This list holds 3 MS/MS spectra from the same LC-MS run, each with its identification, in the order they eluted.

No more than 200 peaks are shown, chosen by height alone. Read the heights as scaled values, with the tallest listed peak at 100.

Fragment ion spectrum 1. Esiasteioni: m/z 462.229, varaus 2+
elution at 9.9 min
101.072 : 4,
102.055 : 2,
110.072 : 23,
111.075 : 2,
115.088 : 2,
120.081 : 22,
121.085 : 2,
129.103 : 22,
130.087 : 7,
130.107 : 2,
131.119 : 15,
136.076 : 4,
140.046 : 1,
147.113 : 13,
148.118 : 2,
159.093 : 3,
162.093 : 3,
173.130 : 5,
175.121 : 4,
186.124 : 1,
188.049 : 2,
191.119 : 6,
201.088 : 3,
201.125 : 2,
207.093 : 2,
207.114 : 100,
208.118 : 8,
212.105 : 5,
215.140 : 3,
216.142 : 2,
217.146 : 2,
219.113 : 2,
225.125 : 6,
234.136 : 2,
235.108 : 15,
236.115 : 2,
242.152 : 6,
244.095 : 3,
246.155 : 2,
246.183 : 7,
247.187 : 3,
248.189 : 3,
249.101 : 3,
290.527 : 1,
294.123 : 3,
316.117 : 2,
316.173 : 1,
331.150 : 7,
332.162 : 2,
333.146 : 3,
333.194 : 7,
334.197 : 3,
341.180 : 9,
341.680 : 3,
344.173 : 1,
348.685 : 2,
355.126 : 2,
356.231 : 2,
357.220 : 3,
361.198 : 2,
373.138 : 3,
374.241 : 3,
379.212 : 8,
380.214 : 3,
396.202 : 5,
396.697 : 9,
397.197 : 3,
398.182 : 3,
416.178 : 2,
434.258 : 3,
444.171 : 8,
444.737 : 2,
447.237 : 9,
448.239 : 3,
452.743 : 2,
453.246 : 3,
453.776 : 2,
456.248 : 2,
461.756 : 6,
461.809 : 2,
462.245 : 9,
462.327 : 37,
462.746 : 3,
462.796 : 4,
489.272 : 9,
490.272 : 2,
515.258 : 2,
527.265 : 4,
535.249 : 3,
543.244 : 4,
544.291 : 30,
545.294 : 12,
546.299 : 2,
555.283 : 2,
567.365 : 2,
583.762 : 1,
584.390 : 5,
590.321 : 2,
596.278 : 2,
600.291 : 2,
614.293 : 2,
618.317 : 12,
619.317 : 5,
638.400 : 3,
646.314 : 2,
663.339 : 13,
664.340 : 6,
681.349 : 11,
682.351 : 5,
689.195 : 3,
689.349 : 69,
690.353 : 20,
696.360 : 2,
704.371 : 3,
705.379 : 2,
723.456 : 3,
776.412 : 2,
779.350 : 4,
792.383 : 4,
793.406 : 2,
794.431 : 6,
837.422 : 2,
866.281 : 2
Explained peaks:
147.113 y1 +K
246.183 y2 +V
374.241 y3 +Q
489.272 y4 +D
618.317 y5 +E
689.349 y6 +A
235.108 b2 +SF
129.103 y1-H2O
130.087 y1-NH3
356.231 y3-H2O
357.220 y3-NH3
600.291 y5-H2O
207.114 a2
191.119 internal FA-CO
201.088 internal AE
219.113 internal FA
244.095 internal DQ
316.117 internal AED
355.126 internal EDQ-H2O
373.138 internal EDQ
444.171 internal AEDQ
101.072 Q immonium
102.055 E immonium
120.081 F immonium
121.085 F immonium+i
130.107 y1-H2O+i
148.118 y1+i
208.118 a2+i
247.187 y2+i
490.272 y4+i
619.317 y5+i
690.353 y6+i
Candidate peptides:
1) SFAEDQVK - 0.99

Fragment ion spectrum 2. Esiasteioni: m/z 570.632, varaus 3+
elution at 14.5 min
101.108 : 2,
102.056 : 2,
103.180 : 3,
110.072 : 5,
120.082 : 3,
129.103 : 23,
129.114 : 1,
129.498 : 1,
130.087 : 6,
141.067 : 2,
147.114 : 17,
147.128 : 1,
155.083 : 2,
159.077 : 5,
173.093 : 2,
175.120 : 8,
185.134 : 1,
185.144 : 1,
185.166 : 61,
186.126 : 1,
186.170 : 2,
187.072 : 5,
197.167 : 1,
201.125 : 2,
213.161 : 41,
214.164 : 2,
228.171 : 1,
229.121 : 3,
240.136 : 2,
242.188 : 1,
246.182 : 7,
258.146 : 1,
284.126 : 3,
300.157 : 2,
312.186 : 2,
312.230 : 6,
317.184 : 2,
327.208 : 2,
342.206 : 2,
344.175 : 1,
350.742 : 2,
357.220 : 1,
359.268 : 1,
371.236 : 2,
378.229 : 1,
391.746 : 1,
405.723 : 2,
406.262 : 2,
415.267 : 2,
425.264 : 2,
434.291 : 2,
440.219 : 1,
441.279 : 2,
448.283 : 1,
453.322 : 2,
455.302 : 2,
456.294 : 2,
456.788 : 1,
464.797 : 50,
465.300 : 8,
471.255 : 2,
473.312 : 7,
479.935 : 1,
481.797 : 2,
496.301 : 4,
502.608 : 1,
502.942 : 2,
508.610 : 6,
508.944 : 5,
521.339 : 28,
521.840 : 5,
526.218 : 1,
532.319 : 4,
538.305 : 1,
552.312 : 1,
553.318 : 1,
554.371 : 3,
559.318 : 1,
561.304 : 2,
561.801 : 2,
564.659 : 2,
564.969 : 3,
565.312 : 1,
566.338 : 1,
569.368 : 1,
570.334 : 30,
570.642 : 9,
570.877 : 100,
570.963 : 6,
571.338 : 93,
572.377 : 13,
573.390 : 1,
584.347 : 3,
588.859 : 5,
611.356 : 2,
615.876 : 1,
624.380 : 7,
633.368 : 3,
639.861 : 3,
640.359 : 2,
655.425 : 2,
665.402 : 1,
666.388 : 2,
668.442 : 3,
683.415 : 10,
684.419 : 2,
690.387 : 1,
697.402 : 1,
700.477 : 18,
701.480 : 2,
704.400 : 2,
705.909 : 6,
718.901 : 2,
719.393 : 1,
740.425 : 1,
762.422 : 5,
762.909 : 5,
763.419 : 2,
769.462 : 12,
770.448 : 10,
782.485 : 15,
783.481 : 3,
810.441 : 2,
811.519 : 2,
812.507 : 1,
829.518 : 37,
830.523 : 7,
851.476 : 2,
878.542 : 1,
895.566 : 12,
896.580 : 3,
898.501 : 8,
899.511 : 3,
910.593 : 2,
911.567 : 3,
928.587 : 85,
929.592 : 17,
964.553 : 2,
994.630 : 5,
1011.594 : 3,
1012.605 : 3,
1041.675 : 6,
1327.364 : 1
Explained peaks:
175.120 y1 +R
312.186 y2 +H
425.264 y3 +I
496.301 y4 +A
633.368 y5 +H
317.184 y5(2+)
704.400 y6 +A
851.476 y7 +F
964.553 y8 +L
611.356 y10(2+) +KE
639.861 y11(2+) +G
690.387 y12(2+) +T
718.901 y13(2+) +G
762.422 y14(2+) +S
508.610 y14(3+)
187.072 b2 +GE
240.136 y4-NH3(2+)
538.305 y9-H2O(2+)
159.077 a2
101.108 K immonium
102.056 E immonium
110.072 H immonium
120.082 F immonium
129.114 R immonium
508.944 y14(3+)+i
640.359 y11(2+)+i
Candidate peptides:
1) GESGTGKELFAHAIHR - 0.90
Looks chimeric with: VIVEKVNIVK (2+), giving y1 147.114, b2 213.161, y2 246.182, b3 312.230, y3 359.268, y4 473.312, b5 569.368, y5 572.377, b6 668.442, y6 700.477, b7 782.485, y7 829.518, b8 895.566, y8 928.587, b9 994.630, y9 1041.675

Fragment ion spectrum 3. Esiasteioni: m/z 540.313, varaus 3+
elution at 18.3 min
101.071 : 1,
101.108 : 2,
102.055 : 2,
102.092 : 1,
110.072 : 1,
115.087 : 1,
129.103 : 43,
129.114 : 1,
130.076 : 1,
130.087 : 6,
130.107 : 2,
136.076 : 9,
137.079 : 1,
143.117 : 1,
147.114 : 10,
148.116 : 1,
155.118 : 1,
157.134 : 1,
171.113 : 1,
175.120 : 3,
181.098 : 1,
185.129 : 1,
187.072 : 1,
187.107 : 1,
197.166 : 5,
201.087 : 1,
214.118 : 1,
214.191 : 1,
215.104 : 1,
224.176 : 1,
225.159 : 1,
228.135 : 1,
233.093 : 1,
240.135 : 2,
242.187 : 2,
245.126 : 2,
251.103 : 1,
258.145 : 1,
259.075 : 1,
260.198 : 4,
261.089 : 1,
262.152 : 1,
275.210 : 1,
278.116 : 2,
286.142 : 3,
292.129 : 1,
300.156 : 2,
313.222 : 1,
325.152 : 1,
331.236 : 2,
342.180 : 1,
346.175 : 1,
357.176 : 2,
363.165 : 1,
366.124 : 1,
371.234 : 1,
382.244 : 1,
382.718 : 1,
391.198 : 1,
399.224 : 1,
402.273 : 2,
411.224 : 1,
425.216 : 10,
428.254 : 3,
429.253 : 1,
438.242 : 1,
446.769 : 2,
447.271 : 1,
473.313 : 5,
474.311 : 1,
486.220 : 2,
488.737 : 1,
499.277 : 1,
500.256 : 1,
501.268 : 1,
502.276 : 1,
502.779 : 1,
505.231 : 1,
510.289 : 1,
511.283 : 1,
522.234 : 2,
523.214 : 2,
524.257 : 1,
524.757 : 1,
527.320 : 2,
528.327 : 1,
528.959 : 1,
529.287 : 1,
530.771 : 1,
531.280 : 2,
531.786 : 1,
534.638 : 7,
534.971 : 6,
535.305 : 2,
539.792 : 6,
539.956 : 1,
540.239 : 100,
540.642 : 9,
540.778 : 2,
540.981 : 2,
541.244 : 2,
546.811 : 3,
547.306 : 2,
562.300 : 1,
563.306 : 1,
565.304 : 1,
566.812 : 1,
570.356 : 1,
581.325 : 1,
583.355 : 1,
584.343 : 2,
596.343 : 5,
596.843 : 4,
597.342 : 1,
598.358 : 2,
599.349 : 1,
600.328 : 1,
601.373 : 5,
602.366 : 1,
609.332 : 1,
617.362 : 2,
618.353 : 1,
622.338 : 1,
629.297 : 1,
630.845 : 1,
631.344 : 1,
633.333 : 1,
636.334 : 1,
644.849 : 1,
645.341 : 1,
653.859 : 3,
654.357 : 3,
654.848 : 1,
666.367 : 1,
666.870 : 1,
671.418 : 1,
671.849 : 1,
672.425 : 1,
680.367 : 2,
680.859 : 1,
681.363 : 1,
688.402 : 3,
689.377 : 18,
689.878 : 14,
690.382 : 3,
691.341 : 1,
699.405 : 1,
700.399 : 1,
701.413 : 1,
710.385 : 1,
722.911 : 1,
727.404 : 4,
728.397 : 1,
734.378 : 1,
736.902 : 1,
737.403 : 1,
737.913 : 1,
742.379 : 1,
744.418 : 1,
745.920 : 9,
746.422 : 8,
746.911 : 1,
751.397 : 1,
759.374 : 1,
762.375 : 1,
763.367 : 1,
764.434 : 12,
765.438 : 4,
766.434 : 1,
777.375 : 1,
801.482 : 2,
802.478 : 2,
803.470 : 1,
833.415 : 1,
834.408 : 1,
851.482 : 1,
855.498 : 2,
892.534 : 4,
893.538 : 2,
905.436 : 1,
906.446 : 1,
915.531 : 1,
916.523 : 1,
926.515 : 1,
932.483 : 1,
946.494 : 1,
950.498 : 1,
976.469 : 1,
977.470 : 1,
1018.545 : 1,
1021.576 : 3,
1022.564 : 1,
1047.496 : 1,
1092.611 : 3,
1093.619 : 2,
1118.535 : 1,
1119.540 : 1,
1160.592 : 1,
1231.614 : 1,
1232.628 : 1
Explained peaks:
147.114 y1 +K
260.198 y2 +L
331.236 y3 +A
402.273 y4 +A
473.313 y5 +A
601.373 y6 +Q
764.434 y7 +Y
382.718 y7(2+)
892.534 y8 +K
446.769 y8(2+)
1021.576 y9 +E
511.283 y9(2+)
1092.611 y10 +A
546.811 y10(2+)
596.343 y11(2+) +V
653.859 y12(2+) +D
689.377 y13(2+) +A
745.920 y14(2+) +I
242.187 b2 +KI
313.222 b3 +A
428.254 b4 +D
527.320 b5 +V
598.358 b6 +A
727.404 b7 +E
855.498 b8 +K
609.332 b11(2+) +YQA
644.849 b12(2+) +A
680.367 b13(2+) +A
129.103 y1-H2O
130.087 y1-NH3
584.343 y6-NH3
502.779 y9-NH3(2+)
645.341 y12-NH3(2+)
680.859 y13-NH3(2+)
737.403 y14-NH3(2+)
224.176 b2-H2O
225.159 b2-NH3
411.224 b4-NH3
510.289 b5-NH3
581.325 b6-NH3
710.385 b7-NH3
501.268 b9-NH3(2+)
565.304 b10-NH3(2+)
600.328 b11-H2O(2+)
636.334 b12-NH3(2+)
671.849 b13-NH3(2+)
728.397 b14-NH3(2+)
101.108 a1
214.191 a2
699.405 a7
534.638 precursor-NH3(3+)
143.117 internal VA-CO
157.134 internal IA-CO
171.113 internal VA
185.129 internal IA
187.072 internal AD
187.107 internal DV-CO
201.087 internal AE
214.118 internal AAA
215.104 internal DV
240.135 internal EK-H2O
258.145 internal EK
286.142 internal ADV
292.129 internal YQ
300.156 internal IAD
342.180 internal QAAA
357.176 internal ADVA
399.224 internal IADV
101.071 Q immonium
102.055 E immonium
136.076 Y immonium
137.079 Y immonium+i
148.116 y1+i
447.271 y8(2+)+i
474.311 y5+i
528.327 b5+i
534.971 precursor-NH3(3+)+i
535.305 precursor-NH3(3+)+2i
596.843 y11(2+)+i
597.342 y11(2+)+2i
654.357 y12(2+)+i
681.363 y13-NH3(2+)+i
689.878 y13(2+)+i
690.382 y13(2+)+2i
746.422 y14(2+)+i
765.438 y7+i
766.434 y7+2i
893.538 y8+i
1093.619 y10+i
Candidate peptides:
1) KIADVAEKYQAAALK - 0.99

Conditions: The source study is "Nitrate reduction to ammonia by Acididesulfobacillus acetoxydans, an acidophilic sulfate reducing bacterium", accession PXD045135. The biological source of the sample is Acididesulfobacillus acetoxydans. Conditions of this sample: strain: DSM 29876; material: cells; medium: anoxic basal medium with glycerol and yeast extract; time: mid-exponential phase; treatment: nitrate as electron acceptor (20 mM nitrate). The peptides come from proteins digested with trypsin. The mass spectrometer used was Orbitrap Exploris 480, with HCD as the fragmentation method.